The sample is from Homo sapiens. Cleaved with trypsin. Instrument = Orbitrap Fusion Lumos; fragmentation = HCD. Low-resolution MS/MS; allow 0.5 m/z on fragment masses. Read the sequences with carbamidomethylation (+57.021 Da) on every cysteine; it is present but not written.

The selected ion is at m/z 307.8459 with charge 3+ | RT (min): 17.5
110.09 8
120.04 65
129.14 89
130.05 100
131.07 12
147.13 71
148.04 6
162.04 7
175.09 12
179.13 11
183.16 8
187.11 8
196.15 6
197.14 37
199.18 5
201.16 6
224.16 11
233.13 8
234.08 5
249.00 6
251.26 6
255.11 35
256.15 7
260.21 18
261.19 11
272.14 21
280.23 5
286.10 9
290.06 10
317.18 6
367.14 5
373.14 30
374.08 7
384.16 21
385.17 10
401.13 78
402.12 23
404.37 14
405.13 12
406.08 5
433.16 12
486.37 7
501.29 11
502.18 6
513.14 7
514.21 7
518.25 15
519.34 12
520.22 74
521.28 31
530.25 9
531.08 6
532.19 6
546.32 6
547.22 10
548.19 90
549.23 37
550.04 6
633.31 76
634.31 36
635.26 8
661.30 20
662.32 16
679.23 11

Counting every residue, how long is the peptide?
7 residues long.

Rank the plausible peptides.
EMIFLIR
Match confidence: 95%

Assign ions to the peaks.
120.04 -> F immonium, 175.09 -> y(1), 233.13 -> a(2), 384.16 -> y(3)-17, 401.13 -> y(3), 402.12 -> y(3) 13C, 548.19 -> y(4), 549.23 -> y(4) 13C, 661.30 -> y(5)